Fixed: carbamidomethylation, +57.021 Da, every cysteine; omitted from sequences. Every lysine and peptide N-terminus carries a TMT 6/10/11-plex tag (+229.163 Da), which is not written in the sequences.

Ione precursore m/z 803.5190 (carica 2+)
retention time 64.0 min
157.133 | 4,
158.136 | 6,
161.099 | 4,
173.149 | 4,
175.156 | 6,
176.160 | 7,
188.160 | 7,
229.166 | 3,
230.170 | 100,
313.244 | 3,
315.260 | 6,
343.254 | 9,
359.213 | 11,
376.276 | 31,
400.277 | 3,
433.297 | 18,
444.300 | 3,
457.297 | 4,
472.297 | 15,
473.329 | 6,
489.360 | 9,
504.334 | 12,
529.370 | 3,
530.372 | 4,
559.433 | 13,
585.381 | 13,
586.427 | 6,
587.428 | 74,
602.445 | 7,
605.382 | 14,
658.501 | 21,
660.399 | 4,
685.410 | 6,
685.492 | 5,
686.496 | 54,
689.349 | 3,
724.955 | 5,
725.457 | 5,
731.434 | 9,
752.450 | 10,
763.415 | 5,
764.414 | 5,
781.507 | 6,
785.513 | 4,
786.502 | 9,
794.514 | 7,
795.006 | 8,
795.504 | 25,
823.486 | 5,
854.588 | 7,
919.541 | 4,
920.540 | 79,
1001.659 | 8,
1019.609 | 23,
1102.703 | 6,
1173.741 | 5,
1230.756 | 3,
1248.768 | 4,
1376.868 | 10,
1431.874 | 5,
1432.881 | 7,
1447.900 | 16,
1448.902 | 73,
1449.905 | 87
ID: KVPAFTAGK (very high, 99%)
PTMs: only the fixed ones
Elemental formula: C67[13C]12H131N14[15N]3O17
Explained intensity: 53%
Cleavages seen: 8 of 8
Taxon: Synechococcus elongatus
Precursor neutral mass: 1605.023 Da
Order not shown by the fragments: none
Peaks accounted for:
230.170,whole tag
376.276,y1
433.297,y2
504.334,y3
559.433,a1
587.428,b1
605.382,y4
658.501,a2
686.496,b2
752.450,y5
794.514,prec-H2O²⁺
795.006,prec-NH3²⁺
823.486,y6
854.588,b4
920.540,y7
1001.659,b5
1019.609,y8
1102.703,b6
1173.741,b7
1230.756,b8

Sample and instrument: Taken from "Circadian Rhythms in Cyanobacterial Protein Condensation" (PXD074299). This one is from Synechococcus elongatus PCC 7942 = FACHB-805. Experimental condition: strain: PCC 7942; time: dusk; extract: soluble supernatant fraction. Cleaved with trypsin. These are HCD spectra acquired on Orbitrap Fusion Lumos.